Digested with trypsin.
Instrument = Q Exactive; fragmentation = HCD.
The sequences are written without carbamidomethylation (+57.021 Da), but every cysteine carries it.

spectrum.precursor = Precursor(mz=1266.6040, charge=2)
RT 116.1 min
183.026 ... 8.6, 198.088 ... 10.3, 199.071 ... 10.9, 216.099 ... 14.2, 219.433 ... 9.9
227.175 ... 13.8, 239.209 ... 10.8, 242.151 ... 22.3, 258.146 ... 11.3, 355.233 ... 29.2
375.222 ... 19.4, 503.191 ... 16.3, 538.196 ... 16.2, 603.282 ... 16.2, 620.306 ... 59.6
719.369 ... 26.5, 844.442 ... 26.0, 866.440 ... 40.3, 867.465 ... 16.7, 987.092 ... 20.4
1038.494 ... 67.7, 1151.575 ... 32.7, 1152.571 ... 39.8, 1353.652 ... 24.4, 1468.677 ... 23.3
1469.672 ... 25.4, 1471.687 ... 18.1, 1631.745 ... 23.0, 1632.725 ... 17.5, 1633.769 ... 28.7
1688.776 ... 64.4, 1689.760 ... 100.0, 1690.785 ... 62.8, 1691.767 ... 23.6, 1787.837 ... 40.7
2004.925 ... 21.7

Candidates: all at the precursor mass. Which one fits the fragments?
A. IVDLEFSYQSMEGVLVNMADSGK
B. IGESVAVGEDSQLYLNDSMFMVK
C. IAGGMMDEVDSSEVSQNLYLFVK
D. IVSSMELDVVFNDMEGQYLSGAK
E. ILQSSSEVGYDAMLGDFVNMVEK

E, peptide ILQSSSEVGYDAMLGDFVNMVEK. Ion types: b and y; matched: 0 for A, 1 for B, 1 for C, 0 for D and 14 for E.

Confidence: 0.99
Identified fragments: [(1038.494, "y9"), (1688.776, "y15"), (620.306, "y5"), (1787.837, "y16"), (866.440, "y7"), (1152.571, "y10 isotope"), (1151.575, "y10"), (355.233, "b3"), (719.369, "y6"), (844.442, "b8"), (1469.672, "y13 isotope"), (1353.652, "y12"), (1468.677, "y13"), (1631.745, "y14"), (242.151, "int(LQ)"), (375.222, "y3"), (603.282, "y5-NH3"), (216.099, "int(QS)"), (227.175, "b2"), (258.146, "y2-H2O"), (198.088, "int(QS-H2O)")]